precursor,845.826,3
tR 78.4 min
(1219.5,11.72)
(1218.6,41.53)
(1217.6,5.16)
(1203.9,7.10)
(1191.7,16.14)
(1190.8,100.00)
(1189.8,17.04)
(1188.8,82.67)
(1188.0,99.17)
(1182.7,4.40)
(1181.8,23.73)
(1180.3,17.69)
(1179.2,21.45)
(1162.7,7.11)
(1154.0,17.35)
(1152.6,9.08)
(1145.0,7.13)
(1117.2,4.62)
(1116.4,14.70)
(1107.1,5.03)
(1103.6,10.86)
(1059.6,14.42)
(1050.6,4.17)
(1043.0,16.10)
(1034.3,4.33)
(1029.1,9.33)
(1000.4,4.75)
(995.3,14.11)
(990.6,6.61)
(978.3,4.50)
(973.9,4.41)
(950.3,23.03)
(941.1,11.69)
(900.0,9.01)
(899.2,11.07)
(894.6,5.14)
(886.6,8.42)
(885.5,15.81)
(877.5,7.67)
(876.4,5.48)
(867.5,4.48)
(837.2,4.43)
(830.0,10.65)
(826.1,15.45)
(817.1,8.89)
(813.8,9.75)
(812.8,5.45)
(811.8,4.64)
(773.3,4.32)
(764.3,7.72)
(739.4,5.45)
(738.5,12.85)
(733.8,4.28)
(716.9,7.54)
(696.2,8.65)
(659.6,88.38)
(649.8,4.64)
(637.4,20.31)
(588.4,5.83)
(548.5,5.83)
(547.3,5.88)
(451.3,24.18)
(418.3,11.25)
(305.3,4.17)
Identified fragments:
y1+ +K(tmtpro): 451.3
y2+ +W: 637.4
y3+ +T: 738.5
y4+ +F: 885.5
y5++ +K(tmtpro): 659.6
y6++ +D: 716.9
y8++ +LL: 830.0
y9++ +E: 894.6
y11++ +NS: 995.3
y12++ +E: 1059.6
b1+ +(tmtpro)-I: 418.3
b2+ +E: 547.3
b5+ +NSE: 877.5
b6+ +L: 990.6
b7+ +L: 1103.6
b8+ +D: 1218.6
b9++ +K(tmtpro): 826.1
b11++ +FT: 950.3
b12++ +W: 1043.0
y4-H2O+: 867.5
y12-H2O++: 1050.6
b9-H2O++: 817.1
b11-H2O++: 941.1
y3+ 13C: 739.4
y4+ 13C: 886.6
b8+ 13C: 1219.5
First choice: (tmtpro)-IENSELLDK(tmtpro)FTWK(tmtpro), 0.99
Modified residues: a TMTpro tag on the N-terminus, a TMTpro tag on K9 and a TMTpro tag on K13; Molecular formula: C99[13C]21H190N20[15N]6O32; Monoisotopic mass: 2534.4566 Da; Explained intensity: 41%; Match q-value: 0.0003; Species: Homo sapiens; Precursor neutral mass: 2534.456 Da; Stretches of unproven order: N3-S4

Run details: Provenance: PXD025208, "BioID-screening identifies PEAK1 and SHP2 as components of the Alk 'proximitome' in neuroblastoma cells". The sample was obtained from Homo sapiens. The proteins were cleaved with trypsin. These are CID spectra acquired on Orbitrap Fusion Lumos. Fragment tolerance: 0.5 m/z.